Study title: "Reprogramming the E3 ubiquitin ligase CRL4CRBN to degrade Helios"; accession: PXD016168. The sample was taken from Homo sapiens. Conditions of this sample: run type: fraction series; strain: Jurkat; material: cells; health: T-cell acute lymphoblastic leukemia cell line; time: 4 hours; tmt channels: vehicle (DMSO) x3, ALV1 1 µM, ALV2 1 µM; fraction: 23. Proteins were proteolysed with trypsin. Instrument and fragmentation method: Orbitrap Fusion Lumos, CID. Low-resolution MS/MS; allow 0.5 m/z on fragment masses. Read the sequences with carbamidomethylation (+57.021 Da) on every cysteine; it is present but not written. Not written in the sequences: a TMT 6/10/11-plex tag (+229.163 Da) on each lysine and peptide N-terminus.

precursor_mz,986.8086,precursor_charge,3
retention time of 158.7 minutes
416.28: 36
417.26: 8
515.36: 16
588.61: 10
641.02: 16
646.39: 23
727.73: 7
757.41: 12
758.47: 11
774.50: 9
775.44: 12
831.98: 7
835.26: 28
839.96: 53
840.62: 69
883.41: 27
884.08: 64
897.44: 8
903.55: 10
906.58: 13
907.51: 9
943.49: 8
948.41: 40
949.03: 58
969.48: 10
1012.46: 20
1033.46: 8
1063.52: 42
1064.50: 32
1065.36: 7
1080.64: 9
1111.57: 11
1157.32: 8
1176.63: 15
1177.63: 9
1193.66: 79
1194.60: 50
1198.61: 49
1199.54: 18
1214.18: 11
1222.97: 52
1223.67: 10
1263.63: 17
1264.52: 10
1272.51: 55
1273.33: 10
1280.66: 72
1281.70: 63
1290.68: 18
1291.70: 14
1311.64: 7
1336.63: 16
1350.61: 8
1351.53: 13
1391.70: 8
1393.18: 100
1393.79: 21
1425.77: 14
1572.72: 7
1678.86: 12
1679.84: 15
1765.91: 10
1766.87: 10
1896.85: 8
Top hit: WTCTQSSISPQYNICEQMVQIR
Conf.: 0.99
Monoisotopic mass: 2957.4037 Da
Matched intensity: 57%
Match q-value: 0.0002
Protein match: Cytoplasmic FMR1-interacting protein 2 (CYFIP2, Q96F07)
Protein's organism: Homo sapiens
Precursor neutral mass: 2957.404 Da
Residues the ladder does not order: W1-Q5, P10-Q11, V19-R22
Explained peaks: 515.36 y(4), 646.39 y(5), 774.50 y(6), 903.55 y(7), 1063.52 y(8), 1176.63 y(9), 1290.68 y(10), 727.73 y(11)^2+, 1678.86 y(13), 839.96 y(13)^2+, 1765.91 y(14), 883.41 y(14)^2+, 906.58 b(5), 1080.64 b(7), 1193.66 b(8), 1280.66 b(9), 641.02 b(9)^2+, 835.26 b(12)^2+, 948.41 b(14)^2+, 1157.32 b(17)^2+, 1222.97 b(18)^2+, 757.41 y(6)-NH3, 416.28 y(3) or b(1), 1272.51 y(21)^2+ or b(19)^2+, 907.51 b(5) isotope, 1064.50 y(8) isotope, 1177.63 y(9) isotope, 1194.60 b(8) isotope, 1281.70 b(9) isotope, 1291.70 y(10) isotope, 1766.87 y(14) isotope